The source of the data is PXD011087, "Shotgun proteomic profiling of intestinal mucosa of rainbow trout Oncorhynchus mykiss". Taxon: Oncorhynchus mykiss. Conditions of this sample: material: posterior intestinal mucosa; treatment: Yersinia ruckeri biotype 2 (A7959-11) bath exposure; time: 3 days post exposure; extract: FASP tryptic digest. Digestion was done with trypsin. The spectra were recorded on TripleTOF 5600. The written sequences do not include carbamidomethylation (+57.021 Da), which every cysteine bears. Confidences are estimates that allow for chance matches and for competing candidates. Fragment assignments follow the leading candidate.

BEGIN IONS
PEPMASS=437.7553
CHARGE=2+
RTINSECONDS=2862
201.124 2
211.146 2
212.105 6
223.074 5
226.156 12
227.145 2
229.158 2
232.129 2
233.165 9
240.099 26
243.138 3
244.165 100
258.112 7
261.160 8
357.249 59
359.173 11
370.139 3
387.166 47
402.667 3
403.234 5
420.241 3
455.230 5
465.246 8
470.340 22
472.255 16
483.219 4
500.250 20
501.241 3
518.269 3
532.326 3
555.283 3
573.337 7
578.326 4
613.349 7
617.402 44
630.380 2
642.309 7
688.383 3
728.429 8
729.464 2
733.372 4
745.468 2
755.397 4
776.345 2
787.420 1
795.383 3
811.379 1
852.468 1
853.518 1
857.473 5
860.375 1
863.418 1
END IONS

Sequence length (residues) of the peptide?
Length: 7 residues.

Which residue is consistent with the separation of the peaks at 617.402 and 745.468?
The interval measures 128.066 and matches glutamine (Q), residue mass 128.059.

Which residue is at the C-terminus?
Lysine [K].

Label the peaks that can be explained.
244.17: y(2), 357.25: y(3), 470.34: y(4), 617.40: y(5), 745.47: y(6), 258.11: b(2), 518.27: b(4), 226.16: y(2)-H2O, 227.15: y(2)-NH3, 728.43: y(6)-NH3, 240.10: b(2)-H2O, 387.17: b(3)-H2O, 500.25: b(4)-H2O, 501.24: b(4)-NH3, 613.35: b(5)-H2O, 211.15: internal-LP, 233.17: internal-FL-CO, 261.16: internal-FL

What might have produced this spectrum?
1. EQFLLPK (firm, 99%)

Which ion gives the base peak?
Ion y(2) is the peak at m/z 244.165: the last 2 residues (PK), charge 1+.

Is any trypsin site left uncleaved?
There are none.

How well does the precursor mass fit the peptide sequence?
Theory gives m/z 437.7553; the error is then 0.0 ppm.